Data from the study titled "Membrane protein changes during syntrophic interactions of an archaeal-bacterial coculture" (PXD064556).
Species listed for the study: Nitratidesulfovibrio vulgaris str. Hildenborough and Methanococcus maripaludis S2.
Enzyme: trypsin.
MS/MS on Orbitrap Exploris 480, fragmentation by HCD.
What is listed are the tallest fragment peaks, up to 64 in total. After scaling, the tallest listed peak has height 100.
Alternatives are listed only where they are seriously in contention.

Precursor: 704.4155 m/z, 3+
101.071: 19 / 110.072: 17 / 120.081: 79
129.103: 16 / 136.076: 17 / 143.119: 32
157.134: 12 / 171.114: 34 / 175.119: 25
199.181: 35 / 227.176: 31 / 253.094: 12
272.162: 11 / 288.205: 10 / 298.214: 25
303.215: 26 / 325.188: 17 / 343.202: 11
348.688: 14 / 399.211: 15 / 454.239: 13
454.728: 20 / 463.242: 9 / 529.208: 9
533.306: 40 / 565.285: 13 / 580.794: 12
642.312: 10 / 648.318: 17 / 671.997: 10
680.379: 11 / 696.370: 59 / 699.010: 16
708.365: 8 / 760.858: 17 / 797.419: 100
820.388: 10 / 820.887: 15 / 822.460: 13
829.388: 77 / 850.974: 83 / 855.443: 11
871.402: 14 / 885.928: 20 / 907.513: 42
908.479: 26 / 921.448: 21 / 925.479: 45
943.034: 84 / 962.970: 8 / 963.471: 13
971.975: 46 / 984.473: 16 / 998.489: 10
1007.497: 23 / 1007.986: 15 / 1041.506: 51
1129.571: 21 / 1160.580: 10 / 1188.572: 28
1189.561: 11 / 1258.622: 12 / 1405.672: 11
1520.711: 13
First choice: LLALGGNLLASLSIDRSELR
ID confidence: high
Error: +6.5 ppm; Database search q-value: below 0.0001; Order taken from the database: G6-L8, L9-E18
Assignments: 943.034 = y18 2+ | 850.974 = y16 2+ | 907.513 = y17 2+ | 199.181 = a2 | 227.176 = b2 | 175.119 = y1 | 298.214 = b3 | 822.460 = y15 2+ | 680.379 = y12 2+ | 272.162 = int. LAS | 288.205 = y2